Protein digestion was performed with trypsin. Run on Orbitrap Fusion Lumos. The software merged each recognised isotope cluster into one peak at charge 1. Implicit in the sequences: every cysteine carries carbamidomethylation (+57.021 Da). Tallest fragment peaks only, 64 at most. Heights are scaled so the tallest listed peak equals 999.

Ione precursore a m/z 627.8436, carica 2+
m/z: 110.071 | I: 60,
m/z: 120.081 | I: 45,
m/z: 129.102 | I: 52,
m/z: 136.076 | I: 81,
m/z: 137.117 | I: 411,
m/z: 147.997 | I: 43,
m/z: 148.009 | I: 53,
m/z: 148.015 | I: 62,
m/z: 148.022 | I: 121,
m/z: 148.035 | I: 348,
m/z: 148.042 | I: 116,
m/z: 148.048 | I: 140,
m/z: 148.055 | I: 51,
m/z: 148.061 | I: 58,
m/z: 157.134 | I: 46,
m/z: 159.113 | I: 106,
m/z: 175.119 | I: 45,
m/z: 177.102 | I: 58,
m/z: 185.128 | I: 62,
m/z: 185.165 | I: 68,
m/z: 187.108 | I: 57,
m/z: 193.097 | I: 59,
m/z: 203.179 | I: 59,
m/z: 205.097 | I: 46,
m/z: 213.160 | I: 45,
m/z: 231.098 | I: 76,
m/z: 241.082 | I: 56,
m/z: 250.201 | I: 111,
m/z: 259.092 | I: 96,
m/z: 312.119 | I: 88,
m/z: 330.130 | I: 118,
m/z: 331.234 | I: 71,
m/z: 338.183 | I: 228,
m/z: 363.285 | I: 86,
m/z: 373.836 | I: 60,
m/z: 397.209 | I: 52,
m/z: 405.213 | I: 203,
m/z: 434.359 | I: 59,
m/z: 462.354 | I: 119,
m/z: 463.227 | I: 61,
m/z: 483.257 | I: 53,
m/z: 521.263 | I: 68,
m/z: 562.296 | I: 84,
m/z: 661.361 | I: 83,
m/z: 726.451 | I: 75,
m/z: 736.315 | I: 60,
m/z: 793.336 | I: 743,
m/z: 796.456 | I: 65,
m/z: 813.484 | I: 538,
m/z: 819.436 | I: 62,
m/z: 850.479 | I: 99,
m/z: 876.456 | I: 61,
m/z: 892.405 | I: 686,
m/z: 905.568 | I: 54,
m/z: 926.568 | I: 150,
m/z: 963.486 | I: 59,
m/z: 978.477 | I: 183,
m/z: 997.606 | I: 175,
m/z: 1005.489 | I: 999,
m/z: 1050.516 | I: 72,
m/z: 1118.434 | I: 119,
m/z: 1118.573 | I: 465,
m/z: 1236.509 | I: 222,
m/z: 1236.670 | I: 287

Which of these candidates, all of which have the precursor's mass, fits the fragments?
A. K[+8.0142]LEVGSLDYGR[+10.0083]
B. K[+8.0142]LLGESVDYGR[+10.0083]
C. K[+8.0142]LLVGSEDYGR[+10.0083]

The answer is C. Matched ions (b and y): 7 for A, 8 for B and 11 for C.

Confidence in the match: high, 99%
Fragment ions: Y immonium = 136.076, y1 = 185.128, int. LV-CO = 185.165, int. LV = 213.160, b2 = 250.201, b3 = 363.285, y3 = 405.213, a4 = 434.359, b4 = 462.354, y6 = 736.315, y7 = 793.336, b8 = 850.479, y8 = 892.405, y9 = 1005.489, y10 = 1118.573